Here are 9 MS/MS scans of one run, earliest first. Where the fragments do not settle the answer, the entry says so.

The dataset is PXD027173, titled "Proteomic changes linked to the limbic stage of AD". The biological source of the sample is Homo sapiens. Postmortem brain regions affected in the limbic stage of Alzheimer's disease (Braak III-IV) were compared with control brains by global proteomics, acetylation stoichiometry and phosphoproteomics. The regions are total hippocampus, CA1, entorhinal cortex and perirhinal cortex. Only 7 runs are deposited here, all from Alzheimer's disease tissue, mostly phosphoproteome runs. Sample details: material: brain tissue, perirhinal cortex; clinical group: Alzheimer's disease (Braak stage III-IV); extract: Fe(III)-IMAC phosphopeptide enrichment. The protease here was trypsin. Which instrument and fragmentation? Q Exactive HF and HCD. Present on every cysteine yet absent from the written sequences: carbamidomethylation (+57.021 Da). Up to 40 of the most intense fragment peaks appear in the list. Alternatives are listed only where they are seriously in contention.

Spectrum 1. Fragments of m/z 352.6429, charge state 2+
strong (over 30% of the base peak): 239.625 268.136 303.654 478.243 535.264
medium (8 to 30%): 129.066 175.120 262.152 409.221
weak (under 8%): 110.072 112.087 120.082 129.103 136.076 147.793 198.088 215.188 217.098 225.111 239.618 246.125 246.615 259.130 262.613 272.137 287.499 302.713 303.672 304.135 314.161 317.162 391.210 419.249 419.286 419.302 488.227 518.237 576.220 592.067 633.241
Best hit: unidentified

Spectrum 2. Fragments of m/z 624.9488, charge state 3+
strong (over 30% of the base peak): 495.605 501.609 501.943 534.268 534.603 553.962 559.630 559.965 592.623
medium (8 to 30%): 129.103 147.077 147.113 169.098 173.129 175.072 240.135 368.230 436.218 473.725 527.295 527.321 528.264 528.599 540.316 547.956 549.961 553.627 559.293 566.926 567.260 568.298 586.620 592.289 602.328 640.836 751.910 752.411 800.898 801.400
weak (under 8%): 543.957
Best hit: SSPAAKPGST[Phospho]PSRPSS[Phospho]AK (confidence 10%) or SSPAAKPGS[Phospho]T[Phospho]PSRPSSAK (confidence 5%) or SSPAAKPGSTPS[Phospho]RPSS[Phospho]AK (confidence 5%) or SSPAAKPGST[Phospho]PS[Phospho]RPSSAK (confidence 5%)
The peaks do not settle the modification site.
Fragment annotation for the first candidate: 147.113 y1; 566.926 y16+++; 175.072 b2; 129.103 y1-H2O; 800.898 y16-H3PO4++; 147.077 a2; 592.289 p-H3PO4+++; 567.260 y16+++ isotope; 592.623 p-H3PO4+++ isotope; 801.400 y16-H3PO4++ isotope

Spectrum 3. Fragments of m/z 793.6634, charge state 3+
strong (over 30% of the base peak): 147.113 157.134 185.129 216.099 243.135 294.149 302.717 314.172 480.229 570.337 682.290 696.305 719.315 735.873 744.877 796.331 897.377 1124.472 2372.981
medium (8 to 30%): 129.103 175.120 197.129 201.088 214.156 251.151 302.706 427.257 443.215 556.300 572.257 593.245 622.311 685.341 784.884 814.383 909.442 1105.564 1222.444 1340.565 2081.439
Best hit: IAELEEEQSQGS[Phospho]TTNSDWM[Oxidation]K (confidence 80%) or IAELEEEQSQGST[Phospho]TNSDWM[Oxidation]K (confidence 20%)
The peaks do not settle the modification site.
Protein: Microtubule-associated protein 1B (MAP1B, P46821)
Residues: 328-347
Fragment annotation for the first candidate: 147.113 y1; 294.149 y2; 480.229 y3; 682.290 y5; 796.331 y6; 897.377 y7; 1222.444 y10; 185.129 b2; 314.172 b3; 427.257 b4; 556.300 b5; 685.341 b6; 814.383 b7; 129.103 y1-H2O; 1124.472 y10-H3PO4; 157.134 a2; 201.088 int AE; 216.099 int QS; 243.135 int EL; 443.215 int AELE

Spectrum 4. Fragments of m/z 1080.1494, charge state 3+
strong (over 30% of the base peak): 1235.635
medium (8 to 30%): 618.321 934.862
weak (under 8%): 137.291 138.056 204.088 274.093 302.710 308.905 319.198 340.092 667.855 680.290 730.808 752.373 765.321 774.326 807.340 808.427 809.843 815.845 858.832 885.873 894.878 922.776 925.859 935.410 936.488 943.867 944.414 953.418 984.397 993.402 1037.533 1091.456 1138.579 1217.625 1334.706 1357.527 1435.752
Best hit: SAT[Phospho]PATDGRAT[Phospho]PATEESTVPTTQSSAMLATK (confidence 35%) or S[Phospho]ATPATDGRAT[Phospho]PATEESTVPTTQSSAMLATK (confidence 35%) or S[Phospho]ATPAT[Phospho]DGRATPATEESTVPTTQSSAMLATK (confidence 5%) or SAT[Phospho]PAT[Phospho]DGRATPATEESTVPTTQSSAMLATK (confidence 5%)
The peaks do not settle the modification site.
Protein: CaM kinase-like vesicle-associated protein (CAMKV, Q8NCB2)
Residues: 425-455
Fragment annotation for the first candidate: 319.198 y3; 808.427 y8; 936.488 y9; 1037.533 y10; 1138.579 y11; 1235.635 y12; 618.321 y12++; 1334.706 y13; 667.855 y13++; 1435.752 y14; 340.092 b3; 1357.527 b13; 858.832 b16++; 1217.625 y12-H2O; 1091.456 b11-H3PO4; 809.843 b16-H3PO4++; 943.867 b18-H2O++; 953.418 b19-H3PO4++; 993.402 b19-H2O++

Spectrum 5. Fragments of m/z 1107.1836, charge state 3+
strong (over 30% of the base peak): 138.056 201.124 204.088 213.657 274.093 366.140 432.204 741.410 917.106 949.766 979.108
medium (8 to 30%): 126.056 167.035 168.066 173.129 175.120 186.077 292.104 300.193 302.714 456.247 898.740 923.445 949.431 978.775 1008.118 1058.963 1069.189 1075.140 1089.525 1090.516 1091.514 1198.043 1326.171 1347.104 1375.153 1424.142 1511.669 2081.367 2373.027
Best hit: TVVSS[Phospho]PGPGSGPGPGTTSGASSPARPAT[Phospho]PLVPCR (confidence 25%) or TVVSSPGPGSGPGPGTTSGASS[Phospho]PARPAT[Phospho]PLVPCR (confidence 10%) or TVVS[Phospho]SPGPGSGPGPGTTSGASSPARPAT[Phospho]PLVPCR (confidence 5%)
The peaks do not settle the modification site.
Fragment annotation for the first candidate: 175.120 y1; 432.204 y3; 741.410 y6; 1090.516 y9; 201.124 b2; 300.193 b3; 1375.153 y29-NH3++; 456.247 b5-H3PO4; 173.129 a2; 1091.514 y9 isotope

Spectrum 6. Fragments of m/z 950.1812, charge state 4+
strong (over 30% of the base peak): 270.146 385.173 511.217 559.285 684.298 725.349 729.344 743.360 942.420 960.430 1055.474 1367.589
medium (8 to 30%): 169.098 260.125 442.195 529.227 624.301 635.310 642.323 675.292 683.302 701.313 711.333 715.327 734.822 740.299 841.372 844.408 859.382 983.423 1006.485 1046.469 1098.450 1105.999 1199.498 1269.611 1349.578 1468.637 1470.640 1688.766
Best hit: SATPATDGSATPATDGSVTPATDGSITPATDGSVT[Phospho]PATDR (confidence 90%)
PTMs: phosphorylation on T35
Mass error: +4.1 ppm
Protein: CaM kinase-like vesicle-associated protein (CAMKV, Q8NCB2)
Residues: 385-424
Residues whose order the peaks leave open: S1-T3, P4-G8, S9-A10, P12-V18, P20-I26, P28-A29, G32-V34, P36-R40
Fragment annotation: 559.285 y5; 740.299 y6; 983.423 y9; 1098.450 y10; 1199.498 y11; 1367.589 y13; 684.298 y13++; 1468.637 y14; 734.822 y14++; 1055.474 y21++; 1105.999 y22++; 260.125 b3; 701.313 b8; 859.382 b10; 960.430 b11; 1688.766 b19; 642.323 y6-H3PO4; 1269.611 y13-H3PO4; 1349.578 y13-H2O; 635.310 y13-H3PO4++; 675.292 y13-H2O++; 1006.485 y21-H3PO4++; 1046.469 y21-H2O++; 683.302 b8-H2O; 841.372 b10-H2O; 942.420 b11-H2O; 1470.640 b17-H2O; 169.098 int PA; 270.146 int ATP; 385.173 int PATD; 442.195 int PATDG; 529.227 int PATDGS

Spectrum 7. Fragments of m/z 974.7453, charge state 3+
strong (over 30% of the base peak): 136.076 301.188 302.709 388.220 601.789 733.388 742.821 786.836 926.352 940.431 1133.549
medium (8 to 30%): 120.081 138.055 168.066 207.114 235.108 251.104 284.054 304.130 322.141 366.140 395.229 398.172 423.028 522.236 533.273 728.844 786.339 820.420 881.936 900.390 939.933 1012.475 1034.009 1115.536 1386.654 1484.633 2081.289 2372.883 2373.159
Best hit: AYSYFASSS[Phospho]PPLSPSS[Phospho]PSESPTFSPGK (confidence 45%) or AYSYFAS[Phospho]SSPPLSPSS[Phospho]PSESPTFSPGK (confidence 20%) or AYSYFASS[Phospho]SPPLSPSS[Phospho]PSESPTFSPGK (confidence 10%)
The peaks do not settle the modification site.
Fragment annotation for the first candidate: 301.188 y3; 388.220 y4; 733.388 y7; 820.420 y8; 1133.549 y11; 1484.633 y14; 742.821 y14++; 786.339 y15++; 939.933 y18++; 235.108 b2; 322.141 b3; 1115.536 y11-H2O; 601.789 y12-H3PO4++; 1386.654 y14-H3PO4; 304.130 b3-H2O; 207.114 a2; 251.104 int YS; 395.229 int PPLS; 398.172 int SYF; 120.081 immonium F; 136.076 immonium Y; 786.836 y15++ isotope; 940.431 y18++ isotope

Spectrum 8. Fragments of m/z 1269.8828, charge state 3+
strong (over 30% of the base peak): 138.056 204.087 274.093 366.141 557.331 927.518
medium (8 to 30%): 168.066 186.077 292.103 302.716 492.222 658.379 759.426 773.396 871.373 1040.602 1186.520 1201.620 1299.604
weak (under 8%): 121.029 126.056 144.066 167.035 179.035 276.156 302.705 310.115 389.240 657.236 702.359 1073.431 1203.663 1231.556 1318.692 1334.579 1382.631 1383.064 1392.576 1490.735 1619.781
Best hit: GHDLS[Phospho]PLASDILTNTS[Phospho]GSM[Oxidation]DEGDDYLPATTPALEK (confidence 35%) or GHDLS[Phospho]PLASDILTNTSGS[Phospho]M[Oxidation]DEGDDYLPATTPALEK (confidence 35%) or GHDLS[Phospho]PLASDILTNT[Phospho]SGSM[Oxidation]DEGDDYLPATTPALEK (confidence 15%) or GHDLS[Phospho]PLASDILT[Phospho]NTSGSM[Oxidation]DEGDDYLPATTPALEK (confidence 10%)
The peaks do not settle the modification site.
Protein: Microtubule-associated protein 2 (MAP2, P11137)
Residues: 721-755
Fragment annotation for the first candidate: 276.156 y2; 389.240 y3; 557.331 y5; 658.379 y6; 759.426 y7; 927.518 y9; 1040.602 y10; 1203.663 y11; 1318.692 y12; 1490.735 y14; 1619.781 y15; 310.115 b3; 871.373 b8; 1073.431 b10; 1186.520 b11; 1299.604 b12; 292.103 b3-H2O; 492.222 b5-H3PO4; 702.359 b7-H3PO4; 773.396 b8-H3PO4; 1201.620 b12-H3PO4; 1382.631 b13-H2O

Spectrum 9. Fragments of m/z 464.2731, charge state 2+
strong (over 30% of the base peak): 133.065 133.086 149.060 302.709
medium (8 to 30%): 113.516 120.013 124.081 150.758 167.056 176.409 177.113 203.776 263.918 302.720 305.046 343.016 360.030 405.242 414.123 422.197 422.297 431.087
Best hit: none found